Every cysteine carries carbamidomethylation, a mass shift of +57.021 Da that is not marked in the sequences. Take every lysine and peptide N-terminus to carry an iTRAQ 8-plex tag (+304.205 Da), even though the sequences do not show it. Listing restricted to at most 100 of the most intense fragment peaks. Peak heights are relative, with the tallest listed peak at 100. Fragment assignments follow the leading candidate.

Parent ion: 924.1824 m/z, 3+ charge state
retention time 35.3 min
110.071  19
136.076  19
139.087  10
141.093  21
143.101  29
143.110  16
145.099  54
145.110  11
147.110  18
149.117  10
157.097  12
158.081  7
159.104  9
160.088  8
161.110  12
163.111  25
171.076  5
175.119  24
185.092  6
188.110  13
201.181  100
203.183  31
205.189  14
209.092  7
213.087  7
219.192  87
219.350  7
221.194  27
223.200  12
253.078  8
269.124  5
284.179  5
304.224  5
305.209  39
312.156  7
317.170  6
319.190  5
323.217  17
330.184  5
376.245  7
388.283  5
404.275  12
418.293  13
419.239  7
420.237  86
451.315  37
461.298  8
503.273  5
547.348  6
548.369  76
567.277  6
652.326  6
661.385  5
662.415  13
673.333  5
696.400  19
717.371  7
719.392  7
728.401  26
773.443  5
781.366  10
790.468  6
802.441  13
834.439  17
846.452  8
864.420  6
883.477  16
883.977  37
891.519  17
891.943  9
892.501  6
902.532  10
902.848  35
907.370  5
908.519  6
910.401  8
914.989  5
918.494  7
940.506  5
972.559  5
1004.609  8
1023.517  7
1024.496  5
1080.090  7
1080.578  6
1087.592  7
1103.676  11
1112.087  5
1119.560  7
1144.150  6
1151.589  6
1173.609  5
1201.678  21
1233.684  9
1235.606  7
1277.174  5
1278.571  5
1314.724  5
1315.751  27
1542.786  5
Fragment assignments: 451.315 = y(1) +K | 548.369 = y(2) +P | 662.415 = y(3) +N | 790.468 = y(4) +Q | 891.519 = y(5) +T | 1004.609 = y(6) +I | 1103.676 = y(7) +V | 1315.751 = y(9) +PD | 420.237 = b(1) +N[+0.9840] | 567.277 = b(2) +M[+15.9949] | 781.366 = b(4) +VD | 910.401 = b(5) +E | 1023.517 = b(6) +L | 728.401 = b(7)++ +K | 834.439 = b(9)++ +PD | 883.977 = b(10)++ +V | 940.506 = b(11)++ +I | 1112.087 = b(14)++ +TQN | 773.443 = y(4)-NH3 | 1201.678 = y(8)-NH3 | 503.273 = b(2)-CH4SO | 717.371 = b(4)-CH4SO | 719.392 = b(7)-H2O++ | 902.848 = precursor-CH4SO+++ | 918.494 = precursor-NH3+++ | 312.156 = internal PDV
Match: N[+0.9840]M[+15.9949]VDELKPDVITQNPK
Match confidence: 99%
Mass error: -3.5 ppm
Matched intensity: 34%
Cleavages seen: 13 of 15
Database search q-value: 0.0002
Order taken from the database: V3-D4, P8-D9

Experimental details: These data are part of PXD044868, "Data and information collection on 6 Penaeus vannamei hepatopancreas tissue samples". Species sampled: Penaeus vannamei. Conditions of this sample: material: hepatopancreas; treatment: white spot syndrome virus infection; time: 12 h post infection. The peptides come from proteins digested with trypsin. Instrument = Q Exactive HF.